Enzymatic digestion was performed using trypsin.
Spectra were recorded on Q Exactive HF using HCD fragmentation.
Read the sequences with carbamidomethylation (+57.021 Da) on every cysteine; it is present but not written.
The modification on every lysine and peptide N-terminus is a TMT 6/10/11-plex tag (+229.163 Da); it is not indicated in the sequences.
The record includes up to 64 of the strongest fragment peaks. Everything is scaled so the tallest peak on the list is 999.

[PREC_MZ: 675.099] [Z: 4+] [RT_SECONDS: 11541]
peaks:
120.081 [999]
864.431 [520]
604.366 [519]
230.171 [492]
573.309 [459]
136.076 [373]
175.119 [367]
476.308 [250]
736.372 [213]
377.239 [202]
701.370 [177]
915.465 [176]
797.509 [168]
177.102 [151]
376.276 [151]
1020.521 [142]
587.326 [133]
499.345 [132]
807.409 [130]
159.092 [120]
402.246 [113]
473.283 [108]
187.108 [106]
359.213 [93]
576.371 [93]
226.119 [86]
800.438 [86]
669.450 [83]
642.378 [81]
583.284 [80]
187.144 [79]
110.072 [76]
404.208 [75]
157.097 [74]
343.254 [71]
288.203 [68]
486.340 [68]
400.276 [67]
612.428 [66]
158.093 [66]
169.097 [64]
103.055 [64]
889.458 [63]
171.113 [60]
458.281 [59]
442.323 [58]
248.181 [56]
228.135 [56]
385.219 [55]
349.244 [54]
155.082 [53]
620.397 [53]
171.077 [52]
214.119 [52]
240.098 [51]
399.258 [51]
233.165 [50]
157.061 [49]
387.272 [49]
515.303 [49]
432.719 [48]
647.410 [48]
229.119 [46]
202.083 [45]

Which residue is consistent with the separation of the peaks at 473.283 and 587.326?
The gap is 114.043, which matches asparagine (N), residue mass 114.043.

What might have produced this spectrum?
EVDYAGVGFLGGSSTIDVNNANIR
Reliability: near certain

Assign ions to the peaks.
120.08 (immonium F) | 136.08 (immonium Y) | 157.10 (GV internal) | 158.09 (y1-NH3) | 171.11 (LG internal) | 175.12 (y1) | 202.08 (GGS internal) | 214.12 (VN internal) | 228.14 (NI internal) | 229.12 (ID internal) | 230.17 (cleaved tag) | 288.20 (y2) | 359.21 (b1) | 385.22 (y3-NH3) | 402.25 (y3) | 458.28 (b2) | 473.28 (y4) | 573.31 (b3) | 587.33 (y5) | 701.37 (y6) | 736.37 (b4) | 800.44 (y7) | 807.41 (b5) | 864.43 (b6) | 915.47 (y8) | 1020.52 (b8)

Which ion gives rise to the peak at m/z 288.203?
m/z 288.203 = y2; the last 2 residues (IR), charge 1+.